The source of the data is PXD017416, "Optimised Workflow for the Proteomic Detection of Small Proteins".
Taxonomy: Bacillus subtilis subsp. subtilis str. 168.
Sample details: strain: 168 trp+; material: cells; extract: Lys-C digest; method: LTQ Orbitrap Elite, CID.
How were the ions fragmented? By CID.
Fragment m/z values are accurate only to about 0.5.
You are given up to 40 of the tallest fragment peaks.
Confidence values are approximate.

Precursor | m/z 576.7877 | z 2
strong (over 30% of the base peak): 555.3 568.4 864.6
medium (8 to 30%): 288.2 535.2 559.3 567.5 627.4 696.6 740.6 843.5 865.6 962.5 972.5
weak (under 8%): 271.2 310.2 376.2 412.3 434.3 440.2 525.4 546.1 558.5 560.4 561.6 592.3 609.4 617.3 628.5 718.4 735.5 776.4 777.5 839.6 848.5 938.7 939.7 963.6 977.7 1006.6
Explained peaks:
y(5) 609.4
y(6) +S 696.6
y(7) +F 843.5
y(8) +E 972.5
b(2) +[+43.0058]-HE 310.2
b(8) 1006.6
y(5)-NH3 592.3
b(6)-H2O 776.4
prec-H2O++ 567.5
b(6)-H2O isotope 777.5
Best hit: [+43.0058]-HEFSSYLVK, 75%